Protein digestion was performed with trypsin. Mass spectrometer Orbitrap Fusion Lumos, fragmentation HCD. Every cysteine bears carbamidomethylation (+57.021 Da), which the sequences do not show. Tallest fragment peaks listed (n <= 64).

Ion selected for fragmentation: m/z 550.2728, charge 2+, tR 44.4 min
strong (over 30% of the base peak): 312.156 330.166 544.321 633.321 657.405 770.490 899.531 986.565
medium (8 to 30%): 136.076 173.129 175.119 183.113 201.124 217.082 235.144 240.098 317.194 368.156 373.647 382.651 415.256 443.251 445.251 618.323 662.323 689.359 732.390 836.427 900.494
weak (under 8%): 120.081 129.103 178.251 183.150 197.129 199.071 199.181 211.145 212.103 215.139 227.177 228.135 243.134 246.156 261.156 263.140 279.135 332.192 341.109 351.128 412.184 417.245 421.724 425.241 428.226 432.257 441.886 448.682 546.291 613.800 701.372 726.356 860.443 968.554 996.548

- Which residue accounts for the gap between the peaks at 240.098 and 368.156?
  The step is 128.058; glutamine (Q) has residue mass 128.059 and matches it.

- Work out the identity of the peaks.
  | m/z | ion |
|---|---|
| 175.12 | y1+ +R |
| 417.25 | y3+ +LE |
| 546.29 | y4+ +E |
| 633.32 | y5+ +S |
| 732.39 | y6+ +V |
| 860.44 | y7+ +Q |
| 240.10 | b2+ +[-17.0265]-QQ |
| 368.16 | b3+ +Q |
| 421.72 | y7-H2O++ |
| 351.13 | b3-NH3+ |
| 212.10 | a2+ |

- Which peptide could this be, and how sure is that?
  - [-17.0265]-QQQVSELER: very high, 99%
Likely interfering peptide: YVFAGEGVTR/2 at m/z 549.78, with b2+ 263.14, y4+ 432.26, y6+ 618.32, y7+ 689.36, y8+ 836.43